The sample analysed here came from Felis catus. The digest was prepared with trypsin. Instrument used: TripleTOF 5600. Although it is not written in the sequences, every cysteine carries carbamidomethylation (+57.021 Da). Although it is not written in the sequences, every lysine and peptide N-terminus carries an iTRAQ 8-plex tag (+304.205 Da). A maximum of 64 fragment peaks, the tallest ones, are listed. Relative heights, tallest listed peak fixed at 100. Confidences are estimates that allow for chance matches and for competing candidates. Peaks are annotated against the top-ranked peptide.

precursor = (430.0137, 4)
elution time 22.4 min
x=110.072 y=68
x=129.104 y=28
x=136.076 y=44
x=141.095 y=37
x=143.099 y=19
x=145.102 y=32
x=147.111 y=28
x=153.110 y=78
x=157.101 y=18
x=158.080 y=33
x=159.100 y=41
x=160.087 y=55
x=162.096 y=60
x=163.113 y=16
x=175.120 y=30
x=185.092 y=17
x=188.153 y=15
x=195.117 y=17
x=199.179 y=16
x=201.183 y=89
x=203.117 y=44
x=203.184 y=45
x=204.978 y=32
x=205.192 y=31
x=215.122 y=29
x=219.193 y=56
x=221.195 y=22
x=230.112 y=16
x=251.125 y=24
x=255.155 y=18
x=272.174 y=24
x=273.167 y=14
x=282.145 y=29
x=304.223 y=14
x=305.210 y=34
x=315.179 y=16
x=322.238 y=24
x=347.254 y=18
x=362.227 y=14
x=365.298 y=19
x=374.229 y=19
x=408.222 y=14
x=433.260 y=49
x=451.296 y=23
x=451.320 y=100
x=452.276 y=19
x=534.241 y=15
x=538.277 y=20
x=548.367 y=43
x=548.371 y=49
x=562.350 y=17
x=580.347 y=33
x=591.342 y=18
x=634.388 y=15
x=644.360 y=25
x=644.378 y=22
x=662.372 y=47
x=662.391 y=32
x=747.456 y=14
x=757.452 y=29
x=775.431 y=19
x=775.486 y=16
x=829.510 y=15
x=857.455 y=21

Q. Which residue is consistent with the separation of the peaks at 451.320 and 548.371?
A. Observed 97.051, residue mass 97.053, matched to proline (P).

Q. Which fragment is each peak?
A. 451.320: y1, 548.371: y2, 591.342: b3, 634.388: y10-NH3(2+), 662.372: b4, 757.452: b5-H2O, 829.510: y5

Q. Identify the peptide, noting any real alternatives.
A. QTGAILPPSPK (99%)

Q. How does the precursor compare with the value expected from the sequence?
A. The calculated m/z equals 430.0172; accordingly, the error equals -8.0 ppm.